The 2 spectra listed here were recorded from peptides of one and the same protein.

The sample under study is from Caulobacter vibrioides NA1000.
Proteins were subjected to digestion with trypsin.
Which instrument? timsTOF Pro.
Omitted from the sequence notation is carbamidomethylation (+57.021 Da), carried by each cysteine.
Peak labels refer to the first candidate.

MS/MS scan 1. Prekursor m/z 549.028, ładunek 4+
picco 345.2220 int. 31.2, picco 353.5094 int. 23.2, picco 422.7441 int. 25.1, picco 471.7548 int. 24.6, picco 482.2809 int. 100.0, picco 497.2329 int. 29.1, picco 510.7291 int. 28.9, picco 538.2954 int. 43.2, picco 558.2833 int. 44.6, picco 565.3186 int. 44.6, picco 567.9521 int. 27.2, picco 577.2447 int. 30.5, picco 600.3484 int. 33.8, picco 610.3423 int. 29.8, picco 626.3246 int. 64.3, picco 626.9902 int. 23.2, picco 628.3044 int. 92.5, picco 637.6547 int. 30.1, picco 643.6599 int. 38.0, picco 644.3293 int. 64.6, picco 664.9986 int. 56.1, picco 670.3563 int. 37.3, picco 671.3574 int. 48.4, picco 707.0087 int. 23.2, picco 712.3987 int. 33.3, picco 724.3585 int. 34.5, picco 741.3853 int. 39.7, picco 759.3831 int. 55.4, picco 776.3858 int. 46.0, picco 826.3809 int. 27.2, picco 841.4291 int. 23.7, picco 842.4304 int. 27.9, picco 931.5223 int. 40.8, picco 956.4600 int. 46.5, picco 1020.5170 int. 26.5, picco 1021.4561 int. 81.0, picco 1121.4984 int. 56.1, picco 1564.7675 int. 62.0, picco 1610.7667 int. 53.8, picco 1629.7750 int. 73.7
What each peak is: 345.2220 [y3]; 482.2809 [y4]; 776.3858 [y6]; 510.7291 [y8^2]; 1121.4984 [y9]; 664.9986 [y17^3]; 759.3831 [b7]; 1564.7675 [b14]; 565.3186 [y5-64]; 841.4291 [y7-64]; 956.4600 [y8-64]; 1610.7667 [y14-18]; 741.3853 [b7-18]
Assignment: SLNLHHGLSITDEFM[+15.9949]HAVR, secure, 99%

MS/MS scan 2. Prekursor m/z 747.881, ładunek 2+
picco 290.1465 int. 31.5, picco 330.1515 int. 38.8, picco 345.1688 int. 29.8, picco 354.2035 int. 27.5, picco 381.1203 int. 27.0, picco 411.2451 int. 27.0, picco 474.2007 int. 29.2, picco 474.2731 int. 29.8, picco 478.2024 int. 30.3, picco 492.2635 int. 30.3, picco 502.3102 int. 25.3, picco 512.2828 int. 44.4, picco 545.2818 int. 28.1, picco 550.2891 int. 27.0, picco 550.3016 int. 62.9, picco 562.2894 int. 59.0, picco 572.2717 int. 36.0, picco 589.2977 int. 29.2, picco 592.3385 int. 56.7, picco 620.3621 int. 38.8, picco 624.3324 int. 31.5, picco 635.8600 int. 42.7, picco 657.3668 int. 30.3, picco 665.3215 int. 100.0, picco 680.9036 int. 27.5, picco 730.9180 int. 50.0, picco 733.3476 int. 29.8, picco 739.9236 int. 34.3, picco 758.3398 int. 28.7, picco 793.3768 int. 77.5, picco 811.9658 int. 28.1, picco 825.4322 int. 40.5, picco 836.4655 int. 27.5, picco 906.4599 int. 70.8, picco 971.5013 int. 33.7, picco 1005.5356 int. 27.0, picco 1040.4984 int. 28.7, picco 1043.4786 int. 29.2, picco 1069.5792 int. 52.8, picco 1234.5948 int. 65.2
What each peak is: 290.1465 [y2]; 550.3016 [y4]; 665.3215 [y5]; 793.3768 [y6]; 906.4599 [y7]; 1005.5356 [y8]; 1234.5948 [y10]; 589.2977 [b5]; 572.2717 [b5-17]
Assignment: FLDNVLQDFIDR, secure, 99%

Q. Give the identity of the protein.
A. Ribonucleoside-diphosphate reductase (CCNA_03607, A0A0H3CC10).

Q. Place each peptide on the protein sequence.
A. SLNLHHGLSITDEFMHAVR (219-237), FLDNVLQDFIDR (350-361).

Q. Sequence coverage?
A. Residues covered: 31; residues in the protein: 627; coverage: 5%.